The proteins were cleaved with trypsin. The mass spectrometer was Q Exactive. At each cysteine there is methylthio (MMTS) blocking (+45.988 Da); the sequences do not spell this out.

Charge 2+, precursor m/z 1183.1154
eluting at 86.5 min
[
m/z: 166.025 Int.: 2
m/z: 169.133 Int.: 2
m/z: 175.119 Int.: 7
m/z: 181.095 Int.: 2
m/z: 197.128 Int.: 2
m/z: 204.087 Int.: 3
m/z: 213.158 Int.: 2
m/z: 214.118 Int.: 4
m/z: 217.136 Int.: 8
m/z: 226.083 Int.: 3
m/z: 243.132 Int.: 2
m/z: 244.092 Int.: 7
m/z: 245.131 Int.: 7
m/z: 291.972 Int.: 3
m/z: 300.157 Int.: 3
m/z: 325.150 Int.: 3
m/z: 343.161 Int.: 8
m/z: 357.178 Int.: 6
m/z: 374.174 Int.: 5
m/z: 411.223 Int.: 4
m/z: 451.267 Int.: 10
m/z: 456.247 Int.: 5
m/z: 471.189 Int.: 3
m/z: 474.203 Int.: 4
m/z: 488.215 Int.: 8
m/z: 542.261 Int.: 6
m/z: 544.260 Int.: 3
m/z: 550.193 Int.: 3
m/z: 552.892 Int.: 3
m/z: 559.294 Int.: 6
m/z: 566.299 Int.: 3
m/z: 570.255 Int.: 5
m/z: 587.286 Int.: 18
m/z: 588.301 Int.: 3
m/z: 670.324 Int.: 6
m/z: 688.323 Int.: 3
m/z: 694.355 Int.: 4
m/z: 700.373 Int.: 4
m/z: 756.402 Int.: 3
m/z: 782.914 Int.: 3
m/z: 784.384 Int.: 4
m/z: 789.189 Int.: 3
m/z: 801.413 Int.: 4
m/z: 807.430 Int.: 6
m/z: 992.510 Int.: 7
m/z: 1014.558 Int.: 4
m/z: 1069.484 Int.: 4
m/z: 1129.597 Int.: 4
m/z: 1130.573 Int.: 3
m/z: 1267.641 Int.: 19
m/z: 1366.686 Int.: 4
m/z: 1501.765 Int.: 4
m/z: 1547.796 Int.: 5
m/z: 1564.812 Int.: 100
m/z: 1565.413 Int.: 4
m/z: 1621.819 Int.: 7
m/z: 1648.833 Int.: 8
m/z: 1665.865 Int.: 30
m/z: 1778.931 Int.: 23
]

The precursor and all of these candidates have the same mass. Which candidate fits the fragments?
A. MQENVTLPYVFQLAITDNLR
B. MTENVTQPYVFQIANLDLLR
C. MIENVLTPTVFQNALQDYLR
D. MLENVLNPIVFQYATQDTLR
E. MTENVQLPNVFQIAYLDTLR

Final answer: C, MIENVLTPTVFQNALQDYLR. Count the b and y ions that match: 1 for A, 1 for B, 18 for C, 8 for D and 1 for E.

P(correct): 99%
Identified fragments: 1564.812 (y13); 1665.865 (y14); 1778.931 (y15); 1267.641 (y10); 587.286 (b5); 451.267 (y3); 217.136 (a2); 343.161 (int(ENV)); 488.215 (b4); 1648.833 (y14-NH3); 175.119 (y1); 245.131 (b2); 244.092 (int(EN)); 992.510 (y8); 357.178 (int(IEN)); 807.430 (y6); 559.294 (a5); 456.247 (int(IENV)); 1547.796 (y13-NH3); 374.174 (b3); 570.255 (b5-NH3); 784.384 (b7-NH3); 1366.686 (y11); 700.373 (b6); 801.413 (b7); 694.355 (y5); 214.118 (int(NV)); 471.189 (b4-NH3); 325.150 (int(ENV-H2O)); 782.914 (y13²⁺); 226.083 (int(EN-H2O)); 300.157 (int(TPT)); 566.299 (y4); 243.132 (int(IE)); 213.158 (int(VL))